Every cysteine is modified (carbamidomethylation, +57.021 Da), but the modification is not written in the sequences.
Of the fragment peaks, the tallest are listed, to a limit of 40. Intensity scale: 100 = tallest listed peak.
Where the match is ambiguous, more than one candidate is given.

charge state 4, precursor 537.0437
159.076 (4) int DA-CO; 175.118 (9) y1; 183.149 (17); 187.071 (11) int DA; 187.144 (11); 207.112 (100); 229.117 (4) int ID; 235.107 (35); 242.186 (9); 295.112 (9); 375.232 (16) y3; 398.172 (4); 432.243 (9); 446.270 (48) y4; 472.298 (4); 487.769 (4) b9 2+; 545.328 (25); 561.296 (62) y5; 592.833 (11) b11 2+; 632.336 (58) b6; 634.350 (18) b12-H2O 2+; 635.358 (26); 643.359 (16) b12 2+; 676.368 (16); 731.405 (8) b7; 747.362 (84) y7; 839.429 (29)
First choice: KFEAGVVKDPITIDADATVR
Confidence in the match: secure
Modified residues: none | Molecular formula: C95H157N25O31 | Calculated monoisotopic mass: 2144.1477 Da | Cleavages seen: 10 of 19 | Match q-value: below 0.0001 | Observed mass: 2144.146 Da | Order taken from the database: K1-V6, K8-D9, P10-I11, D14-A15, T18-V19
Another precursor seems to contribute: AYYMLKVEG [z=2] - b2 235.107, b3 398.172, y4 432.243, y5 545.328, y6 676.368, y7 839.429

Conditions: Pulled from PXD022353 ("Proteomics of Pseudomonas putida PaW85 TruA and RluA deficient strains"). The sample under study is from Pseudomonas putida KT2440. Sample conditions: strain: PaW85 (KT2440 isogenic); material: whole cells; genotype: truA deletion; medium: M9 glucose + casamino acids; time: mid-log phase. The digesting enzyme was trypsin. MS used: LTQ Orbitrap XL.